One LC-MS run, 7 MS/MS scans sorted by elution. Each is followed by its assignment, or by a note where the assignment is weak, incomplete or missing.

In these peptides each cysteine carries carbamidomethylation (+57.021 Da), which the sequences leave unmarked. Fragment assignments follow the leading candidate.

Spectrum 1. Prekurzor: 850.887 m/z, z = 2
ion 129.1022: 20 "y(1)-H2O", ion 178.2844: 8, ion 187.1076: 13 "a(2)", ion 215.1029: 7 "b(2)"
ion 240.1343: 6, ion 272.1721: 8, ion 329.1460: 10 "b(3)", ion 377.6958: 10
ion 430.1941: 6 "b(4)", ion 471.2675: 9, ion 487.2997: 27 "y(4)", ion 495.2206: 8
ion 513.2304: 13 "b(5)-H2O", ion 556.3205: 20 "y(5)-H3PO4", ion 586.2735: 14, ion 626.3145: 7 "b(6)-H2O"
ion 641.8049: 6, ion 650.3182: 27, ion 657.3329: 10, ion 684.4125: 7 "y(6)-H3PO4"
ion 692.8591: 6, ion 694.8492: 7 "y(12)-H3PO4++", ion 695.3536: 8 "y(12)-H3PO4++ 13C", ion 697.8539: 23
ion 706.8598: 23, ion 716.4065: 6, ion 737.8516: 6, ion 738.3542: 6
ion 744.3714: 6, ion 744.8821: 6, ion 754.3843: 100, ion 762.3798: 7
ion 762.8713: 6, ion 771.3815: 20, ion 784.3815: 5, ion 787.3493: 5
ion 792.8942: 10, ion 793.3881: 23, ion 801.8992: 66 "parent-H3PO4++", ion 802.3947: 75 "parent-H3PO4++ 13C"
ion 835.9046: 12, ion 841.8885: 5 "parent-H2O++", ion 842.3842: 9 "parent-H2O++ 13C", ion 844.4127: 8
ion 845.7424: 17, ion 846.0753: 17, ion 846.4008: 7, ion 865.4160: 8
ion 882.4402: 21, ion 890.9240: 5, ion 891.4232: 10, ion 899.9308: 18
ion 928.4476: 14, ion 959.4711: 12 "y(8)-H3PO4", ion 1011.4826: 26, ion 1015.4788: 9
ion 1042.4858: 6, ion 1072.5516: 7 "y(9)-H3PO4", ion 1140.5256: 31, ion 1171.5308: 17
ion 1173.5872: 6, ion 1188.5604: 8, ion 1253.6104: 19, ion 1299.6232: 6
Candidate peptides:
- DVNTTICDKS(ph)PSRK (confidence 98%)
Formula: C65H114N21O28PS
Calculated monoisotopic mass: 1699.7601 Da
Intensity explained: 34%
Taxon: Mus musculus

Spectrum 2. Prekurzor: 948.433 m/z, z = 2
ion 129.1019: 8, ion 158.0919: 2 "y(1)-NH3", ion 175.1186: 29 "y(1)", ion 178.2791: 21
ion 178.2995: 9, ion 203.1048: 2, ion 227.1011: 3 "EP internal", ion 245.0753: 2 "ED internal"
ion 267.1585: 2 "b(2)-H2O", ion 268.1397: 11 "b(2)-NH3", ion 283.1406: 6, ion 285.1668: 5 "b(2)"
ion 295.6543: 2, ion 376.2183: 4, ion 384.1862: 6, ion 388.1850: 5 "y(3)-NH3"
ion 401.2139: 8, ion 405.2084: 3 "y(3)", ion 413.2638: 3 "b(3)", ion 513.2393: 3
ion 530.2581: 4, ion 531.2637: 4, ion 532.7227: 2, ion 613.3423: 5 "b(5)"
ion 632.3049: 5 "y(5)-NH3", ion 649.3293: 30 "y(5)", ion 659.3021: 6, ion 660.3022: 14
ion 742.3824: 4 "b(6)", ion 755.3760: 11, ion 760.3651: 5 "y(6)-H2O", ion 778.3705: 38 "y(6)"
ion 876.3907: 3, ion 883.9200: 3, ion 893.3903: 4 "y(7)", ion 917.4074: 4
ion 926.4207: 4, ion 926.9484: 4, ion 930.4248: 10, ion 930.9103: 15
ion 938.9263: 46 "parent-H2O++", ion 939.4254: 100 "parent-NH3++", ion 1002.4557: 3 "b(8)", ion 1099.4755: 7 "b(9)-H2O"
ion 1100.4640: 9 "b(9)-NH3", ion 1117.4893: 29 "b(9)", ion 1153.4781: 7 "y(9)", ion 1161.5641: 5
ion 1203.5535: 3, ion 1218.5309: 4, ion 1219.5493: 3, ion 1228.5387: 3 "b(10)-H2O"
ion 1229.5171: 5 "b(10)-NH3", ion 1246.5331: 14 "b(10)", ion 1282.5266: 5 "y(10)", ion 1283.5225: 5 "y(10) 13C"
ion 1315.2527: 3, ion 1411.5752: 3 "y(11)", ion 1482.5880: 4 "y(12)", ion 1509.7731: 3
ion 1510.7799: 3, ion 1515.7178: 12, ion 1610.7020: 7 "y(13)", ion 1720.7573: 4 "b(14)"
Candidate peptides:
- QRKAEEMEDEPFTER selected as M+1 (confidence 99%)
Formula: C78H123N23O30S
Calculated monoisotopic mass: 1893.8527 Da
Intensity explained: 68%
Taxon: Mus musculus

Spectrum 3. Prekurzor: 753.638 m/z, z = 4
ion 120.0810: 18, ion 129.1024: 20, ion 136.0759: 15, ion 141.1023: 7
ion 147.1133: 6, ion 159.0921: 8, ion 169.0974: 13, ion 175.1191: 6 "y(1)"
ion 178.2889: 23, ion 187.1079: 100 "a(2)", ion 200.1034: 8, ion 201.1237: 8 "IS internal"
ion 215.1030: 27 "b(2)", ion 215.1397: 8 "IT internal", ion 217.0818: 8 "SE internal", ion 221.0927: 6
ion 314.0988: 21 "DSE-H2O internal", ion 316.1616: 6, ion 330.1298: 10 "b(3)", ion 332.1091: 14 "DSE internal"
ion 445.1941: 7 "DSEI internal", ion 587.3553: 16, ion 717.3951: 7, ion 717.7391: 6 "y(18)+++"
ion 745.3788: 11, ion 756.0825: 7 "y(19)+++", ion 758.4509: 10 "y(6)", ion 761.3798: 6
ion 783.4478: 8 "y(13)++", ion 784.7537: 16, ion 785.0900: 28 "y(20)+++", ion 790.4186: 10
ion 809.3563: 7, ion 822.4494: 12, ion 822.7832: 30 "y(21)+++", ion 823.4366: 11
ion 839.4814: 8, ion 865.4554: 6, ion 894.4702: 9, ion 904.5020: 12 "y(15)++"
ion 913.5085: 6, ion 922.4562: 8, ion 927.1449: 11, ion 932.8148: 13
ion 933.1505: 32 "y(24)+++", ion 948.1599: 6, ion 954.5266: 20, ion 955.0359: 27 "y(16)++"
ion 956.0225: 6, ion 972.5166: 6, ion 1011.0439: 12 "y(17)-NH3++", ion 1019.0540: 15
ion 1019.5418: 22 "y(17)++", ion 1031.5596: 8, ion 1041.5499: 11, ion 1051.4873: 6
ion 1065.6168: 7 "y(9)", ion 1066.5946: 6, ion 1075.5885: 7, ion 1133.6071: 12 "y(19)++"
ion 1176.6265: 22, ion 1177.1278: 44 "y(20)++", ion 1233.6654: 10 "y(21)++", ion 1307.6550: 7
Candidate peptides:
- DVDSEISDLETEIEN(deam)KKGHIITLQQR (confidence 50%)
- DVDSEISDLETEIENKKGHIITLQQR selected as M+1 (confidence 35%)
Taxon: Mus musculus

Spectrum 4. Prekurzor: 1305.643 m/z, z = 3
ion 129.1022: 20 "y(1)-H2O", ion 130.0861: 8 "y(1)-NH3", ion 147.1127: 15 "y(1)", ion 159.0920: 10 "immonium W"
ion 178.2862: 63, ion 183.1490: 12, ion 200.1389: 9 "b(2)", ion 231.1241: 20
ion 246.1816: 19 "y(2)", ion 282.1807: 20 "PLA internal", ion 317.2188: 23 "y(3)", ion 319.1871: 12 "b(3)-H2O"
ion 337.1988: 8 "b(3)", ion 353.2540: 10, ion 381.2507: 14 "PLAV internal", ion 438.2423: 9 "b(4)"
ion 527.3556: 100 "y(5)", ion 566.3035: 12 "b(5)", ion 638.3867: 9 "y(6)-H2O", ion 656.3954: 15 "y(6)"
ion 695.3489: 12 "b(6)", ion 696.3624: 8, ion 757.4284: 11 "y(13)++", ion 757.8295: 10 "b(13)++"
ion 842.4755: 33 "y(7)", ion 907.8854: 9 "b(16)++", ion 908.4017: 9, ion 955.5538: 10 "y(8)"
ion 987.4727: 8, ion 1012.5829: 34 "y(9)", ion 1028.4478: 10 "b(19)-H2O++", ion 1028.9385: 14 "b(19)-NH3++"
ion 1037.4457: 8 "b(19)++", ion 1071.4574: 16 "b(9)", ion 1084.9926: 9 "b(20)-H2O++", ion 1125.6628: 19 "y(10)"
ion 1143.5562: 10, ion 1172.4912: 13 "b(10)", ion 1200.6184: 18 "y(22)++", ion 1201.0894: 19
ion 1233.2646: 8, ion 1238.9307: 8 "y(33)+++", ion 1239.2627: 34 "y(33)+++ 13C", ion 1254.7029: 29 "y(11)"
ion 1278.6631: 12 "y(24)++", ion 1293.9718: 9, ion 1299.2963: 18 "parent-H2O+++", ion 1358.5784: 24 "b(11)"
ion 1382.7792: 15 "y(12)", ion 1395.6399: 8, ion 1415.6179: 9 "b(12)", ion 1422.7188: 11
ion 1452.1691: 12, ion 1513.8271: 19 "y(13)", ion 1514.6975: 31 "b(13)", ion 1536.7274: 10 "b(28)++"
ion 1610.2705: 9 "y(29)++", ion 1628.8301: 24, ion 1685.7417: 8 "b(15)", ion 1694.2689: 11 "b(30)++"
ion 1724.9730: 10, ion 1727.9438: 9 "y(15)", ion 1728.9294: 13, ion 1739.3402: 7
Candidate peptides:
- AKHTQESCETWGVNGETGTLVDMKELGIWEPLAVK selected as M+1 (confidence 99%)
Formula: C171H269N45O56S2
Calculated monoisotopic mass: 3912.9026 Da
Intensity explained: 75%
Taxon: Mus musculus

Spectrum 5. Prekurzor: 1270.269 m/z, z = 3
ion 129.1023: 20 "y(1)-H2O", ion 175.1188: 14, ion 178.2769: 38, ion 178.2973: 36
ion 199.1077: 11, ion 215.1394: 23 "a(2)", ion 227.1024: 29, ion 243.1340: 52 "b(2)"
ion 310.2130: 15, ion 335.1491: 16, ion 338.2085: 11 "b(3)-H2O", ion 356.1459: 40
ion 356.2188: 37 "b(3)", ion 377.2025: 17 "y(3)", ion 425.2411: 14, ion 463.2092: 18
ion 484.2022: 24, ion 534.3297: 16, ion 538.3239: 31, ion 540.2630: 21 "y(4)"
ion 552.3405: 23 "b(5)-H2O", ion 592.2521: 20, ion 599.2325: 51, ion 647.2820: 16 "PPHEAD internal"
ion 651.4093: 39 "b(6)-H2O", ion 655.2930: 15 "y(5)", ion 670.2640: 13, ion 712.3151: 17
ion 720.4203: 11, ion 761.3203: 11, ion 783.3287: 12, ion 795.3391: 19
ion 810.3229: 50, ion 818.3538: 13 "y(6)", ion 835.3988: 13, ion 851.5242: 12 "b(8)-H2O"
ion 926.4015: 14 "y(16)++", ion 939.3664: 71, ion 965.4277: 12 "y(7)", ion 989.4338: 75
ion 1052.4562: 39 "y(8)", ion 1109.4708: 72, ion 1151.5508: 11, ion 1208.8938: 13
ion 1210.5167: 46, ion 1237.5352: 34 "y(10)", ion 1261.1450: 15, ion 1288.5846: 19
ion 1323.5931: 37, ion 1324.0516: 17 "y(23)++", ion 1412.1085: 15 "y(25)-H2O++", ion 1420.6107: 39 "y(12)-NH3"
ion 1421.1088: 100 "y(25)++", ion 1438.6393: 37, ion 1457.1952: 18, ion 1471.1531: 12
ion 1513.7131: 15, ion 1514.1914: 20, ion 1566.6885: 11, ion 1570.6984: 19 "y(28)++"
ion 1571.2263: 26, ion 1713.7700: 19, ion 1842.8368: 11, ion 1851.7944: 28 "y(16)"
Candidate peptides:
- ELILTVLSVPPHEADN(deam)LDPSDDSLGQSFYDYTEK (confidence 80%)
- none of these (confidence 20%)

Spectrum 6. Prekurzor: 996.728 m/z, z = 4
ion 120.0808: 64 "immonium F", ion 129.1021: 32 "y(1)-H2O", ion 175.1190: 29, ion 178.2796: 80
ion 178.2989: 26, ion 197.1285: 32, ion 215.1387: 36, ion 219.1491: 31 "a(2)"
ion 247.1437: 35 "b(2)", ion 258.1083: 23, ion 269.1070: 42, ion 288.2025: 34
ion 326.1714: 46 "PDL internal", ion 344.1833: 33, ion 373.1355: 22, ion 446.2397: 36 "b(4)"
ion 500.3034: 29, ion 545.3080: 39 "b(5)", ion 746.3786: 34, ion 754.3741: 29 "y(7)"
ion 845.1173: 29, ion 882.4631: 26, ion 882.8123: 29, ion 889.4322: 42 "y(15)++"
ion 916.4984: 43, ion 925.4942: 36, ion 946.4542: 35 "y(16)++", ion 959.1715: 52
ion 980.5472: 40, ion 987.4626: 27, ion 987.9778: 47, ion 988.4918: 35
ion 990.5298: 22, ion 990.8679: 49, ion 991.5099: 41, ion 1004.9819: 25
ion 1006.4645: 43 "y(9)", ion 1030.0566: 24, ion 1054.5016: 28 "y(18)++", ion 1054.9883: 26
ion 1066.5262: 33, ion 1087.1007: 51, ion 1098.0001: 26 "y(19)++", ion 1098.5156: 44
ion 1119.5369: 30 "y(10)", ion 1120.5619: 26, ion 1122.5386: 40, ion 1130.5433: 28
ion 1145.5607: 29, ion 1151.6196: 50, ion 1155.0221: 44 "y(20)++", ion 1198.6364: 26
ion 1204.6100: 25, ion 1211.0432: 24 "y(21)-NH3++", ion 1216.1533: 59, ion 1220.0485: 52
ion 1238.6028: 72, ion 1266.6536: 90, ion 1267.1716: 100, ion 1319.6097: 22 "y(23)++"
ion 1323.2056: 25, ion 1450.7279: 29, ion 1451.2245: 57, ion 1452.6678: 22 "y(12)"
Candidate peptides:
- FVAQVGPEIEQFSIENSTDNPDLWFLHDQSSSAFK selected as M+1 (confidence 90%)
Formula: C180H260N44O59
Calculated monoisotopic mass: 3981.8697 Da
Intensity explained: 26%
Taxon: Mus musculus

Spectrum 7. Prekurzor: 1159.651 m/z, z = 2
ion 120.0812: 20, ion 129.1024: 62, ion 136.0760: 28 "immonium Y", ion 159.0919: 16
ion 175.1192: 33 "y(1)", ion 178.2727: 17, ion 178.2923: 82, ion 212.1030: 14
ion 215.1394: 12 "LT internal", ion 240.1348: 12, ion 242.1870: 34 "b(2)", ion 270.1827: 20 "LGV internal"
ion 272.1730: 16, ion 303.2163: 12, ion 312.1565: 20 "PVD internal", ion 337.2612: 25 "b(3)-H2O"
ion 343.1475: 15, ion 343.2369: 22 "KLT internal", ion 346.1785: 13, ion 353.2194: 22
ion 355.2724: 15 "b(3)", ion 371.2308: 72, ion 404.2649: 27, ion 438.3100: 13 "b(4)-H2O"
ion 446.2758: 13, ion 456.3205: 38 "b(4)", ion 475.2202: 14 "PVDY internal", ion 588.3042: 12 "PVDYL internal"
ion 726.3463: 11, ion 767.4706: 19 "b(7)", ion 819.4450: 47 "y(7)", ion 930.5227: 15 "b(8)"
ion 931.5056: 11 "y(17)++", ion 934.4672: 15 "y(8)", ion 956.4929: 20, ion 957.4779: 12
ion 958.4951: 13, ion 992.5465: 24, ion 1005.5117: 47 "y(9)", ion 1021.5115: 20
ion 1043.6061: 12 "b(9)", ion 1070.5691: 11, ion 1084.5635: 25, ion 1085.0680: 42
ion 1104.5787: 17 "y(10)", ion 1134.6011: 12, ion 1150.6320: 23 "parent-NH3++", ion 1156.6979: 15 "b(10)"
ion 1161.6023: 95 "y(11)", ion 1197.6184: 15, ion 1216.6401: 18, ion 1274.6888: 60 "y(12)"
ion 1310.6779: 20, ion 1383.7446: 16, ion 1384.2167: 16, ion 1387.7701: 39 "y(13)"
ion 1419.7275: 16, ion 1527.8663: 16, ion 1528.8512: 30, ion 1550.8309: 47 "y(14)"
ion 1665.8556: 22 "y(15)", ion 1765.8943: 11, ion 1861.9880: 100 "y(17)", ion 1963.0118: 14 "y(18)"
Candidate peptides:
- LKLTPVDYLLGVADLTGELMR selected as M+1 (confidence 99%)
Formula: C105H177N25O31S
Calculated monoisotopic mass: 2316.2763 Da
Intensity explained: 54%
Taxon: Mus musculus

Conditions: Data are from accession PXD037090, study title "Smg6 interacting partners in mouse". Organism(s): Mus musculus. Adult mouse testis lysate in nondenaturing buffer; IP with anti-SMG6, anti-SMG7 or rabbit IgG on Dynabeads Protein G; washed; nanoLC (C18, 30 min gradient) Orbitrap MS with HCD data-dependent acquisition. Recorded for this sample: material: chromatoid body from testis; genotype: control (Smg6 floxed, Ngn3-Cre negative); extract: DDX4 immunoprecipitation (chromatoid body isolation). Digestion: trypsin. Fragmentation by HCD; spectra measured on LTQ Orbitrap Elite.